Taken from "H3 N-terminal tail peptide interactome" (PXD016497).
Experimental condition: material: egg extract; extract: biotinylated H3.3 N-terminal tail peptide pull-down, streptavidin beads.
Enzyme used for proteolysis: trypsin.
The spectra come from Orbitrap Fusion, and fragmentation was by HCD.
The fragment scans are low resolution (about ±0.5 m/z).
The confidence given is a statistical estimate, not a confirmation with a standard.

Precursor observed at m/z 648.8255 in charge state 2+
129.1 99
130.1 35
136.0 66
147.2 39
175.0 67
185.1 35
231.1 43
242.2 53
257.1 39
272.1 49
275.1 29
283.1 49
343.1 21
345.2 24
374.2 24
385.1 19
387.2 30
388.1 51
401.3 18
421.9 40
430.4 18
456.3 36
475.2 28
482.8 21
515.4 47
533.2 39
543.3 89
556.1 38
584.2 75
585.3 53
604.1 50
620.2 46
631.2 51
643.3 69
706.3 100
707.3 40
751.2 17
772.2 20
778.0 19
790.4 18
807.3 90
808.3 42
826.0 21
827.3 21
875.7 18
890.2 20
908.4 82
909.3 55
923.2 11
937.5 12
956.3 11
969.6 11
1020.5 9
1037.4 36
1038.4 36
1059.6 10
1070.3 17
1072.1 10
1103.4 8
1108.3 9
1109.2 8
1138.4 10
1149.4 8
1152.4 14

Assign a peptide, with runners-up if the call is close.
ASTETTYSALPR
Chance of being right: 99%

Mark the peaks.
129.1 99 ?
130.1 35 ?
136.0 66 Imm-Y
147.2 39 ?
175.0 67 y1
185.1 35 ?
231.1 43 ?
242.2 53 ?
257.1 39 ?
272.1 49 y2
275.1 29 ?
283.1 49 ?
343.1 21 ?
345.2 24 ?
374.2 24 ?
385.1 19 y3
387.2 30 ?
388.1 51 ?
401.3 18 ?
421.9 40 ?
430.4 18 ?
456.3 36 y4
475.2 28 ?
482.8 21 ?
515.4 47 ?
533.2 39 ?
543.3 89 y5
556.1 38 ?
584.2 75 ?
585.3 53 ?
604.1 50 ?
620.2 46 ?
631.2 51 ?
643.3 69 ?
706.3 100 y6
707.3 40 y6 M+1
751.2 17 ?
772.2 20 ?
778.0 19 ?
790.4 18 y7-17
807.3 90 y7
808.3 42 y7 M+1
826.0 21 ?
827.3 21 ?
875.7 18 ?
890.2 20 ?
908.4 82 y8
909.3 55 y8 M+1
923.2 11 ?
937.5 12 ?
956.3 11 ?
969.6 11 ?
1020.5 9 y9-17
1037.4 36 y9
1038.4 36 ?
1059.6 10 ?
1070.3 17 ?
1072.1 10 ?
1103.4 8 ?
1108.3 9 ?
1109.2 8 ?
1138.4 10 y10
1149.4 8 ?
1152.4 14 ?

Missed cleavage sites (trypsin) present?
Zero missed sites.

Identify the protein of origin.
Filamin-B isoform X1 (flnb.L, A0A8J0TYC4), residues 2527 to 2538; the same sequence is also encoded elsewhere (other genes: 3).

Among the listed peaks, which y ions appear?
y1, y2, y3, y4, y5, y6, y7, y8, y9 and y10.